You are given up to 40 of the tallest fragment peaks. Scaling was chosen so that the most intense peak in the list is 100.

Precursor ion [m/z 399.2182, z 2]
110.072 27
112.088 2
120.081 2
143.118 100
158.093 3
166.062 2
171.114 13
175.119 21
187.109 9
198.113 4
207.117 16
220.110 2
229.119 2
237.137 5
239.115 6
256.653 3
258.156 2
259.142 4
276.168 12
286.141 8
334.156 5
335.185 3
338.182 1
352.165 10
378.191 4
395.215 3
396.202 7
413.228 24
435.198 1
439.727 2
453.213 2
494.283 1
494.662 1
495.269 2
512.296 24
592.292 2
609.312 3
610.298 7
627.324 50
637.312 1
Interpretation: GIDVHTR
P(correct): 0.99
Modifications: none | Formula: C33H56N12O11 | Explained intensity: 86% | Source protein: Dihydropyrimidinase-related protein 2 (Dpysl2, O08553) | Position in protein: 69-75 | Species: Mus musculus | Residues the ladder does not order: G1-I2
Labelled peaks:
175.119 → y1+ +R
276.168 → y2+ +T
413.228 → y3+ +H
512.296 → y4+ +V
256.653 → y4++
627.324 → y5+ +D
171.114 → b2+ +GI
286.141 → b3+ +D
158.093 → y1-NH3+
258.156 → y2-H2O+
259.142 → y2-NH3+
395.215 → y3-H2O+
396.202 → y3-NH3+
494.283 → y4-H2O+
495.269 → y4-NH3+
609.312 → y5-H2O+
610.298 → y5-NH3+
143.118 → a2+
229.119 → ID internal
237.137 → VH internal
239.115 → HT internal
338.182 → VHT internal
352.165 → DVH internal
453.213 → DVHT internal
110.072 → imm. H
112.088 → imm. R-NH3

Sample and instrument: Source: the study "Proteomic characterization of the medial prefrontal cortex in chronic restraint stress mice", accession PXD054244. Sampled organism(s): Mus musculus. Recorded for this sample: material: medial prefrontal cortex. Protease used: trypsin. Data acquired on Orbitrap Fusion Lumos.